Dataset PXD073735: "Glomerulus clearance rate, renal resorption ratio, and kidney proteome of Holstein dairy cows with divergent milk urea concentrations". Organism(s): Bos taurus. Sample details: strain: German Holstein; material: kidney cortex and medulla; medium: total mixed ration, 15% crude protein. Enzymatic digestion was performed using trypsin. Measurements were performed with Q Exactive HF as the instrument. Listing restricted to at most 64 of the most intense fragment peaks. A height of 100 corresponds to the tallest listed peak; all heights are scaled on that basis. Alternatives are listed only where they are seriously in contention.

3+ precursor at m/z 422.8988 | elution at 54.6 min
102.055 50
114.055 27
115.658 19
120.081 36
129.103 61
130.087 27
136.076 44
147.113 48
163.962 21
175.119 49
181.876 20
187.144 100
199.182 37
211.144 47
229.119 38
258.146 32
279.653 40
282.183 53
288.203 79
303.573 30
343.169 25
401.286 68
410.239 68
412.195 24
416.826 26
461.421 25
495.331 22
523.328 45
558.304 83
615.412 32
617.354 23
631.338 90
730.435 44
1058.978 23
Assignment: PLAQLADPWQK
Confidence: 0.99
PTMs: none; Elemental formula: C59H91N15O16; Theoretical neutral mass: 1265.6768 Da; Mass error: -1.8 ppm; Backbone bonds with an ion: 6 of 10; Protein: Ribosomal protein S6 kinase (RPS6KA3, A0A3Q1LHD8)
Fragment assignments: 129.103 y1-H2O, 130.087 y1-NH3, 147.113 y1, 211.144 b2, 258.146 y2-NH3, 279.653 y4++, 282.183 b3, 410.239 b4, 412.195 internal-PWQ, 495.331 a5, 523.328 b5, 558.304 y4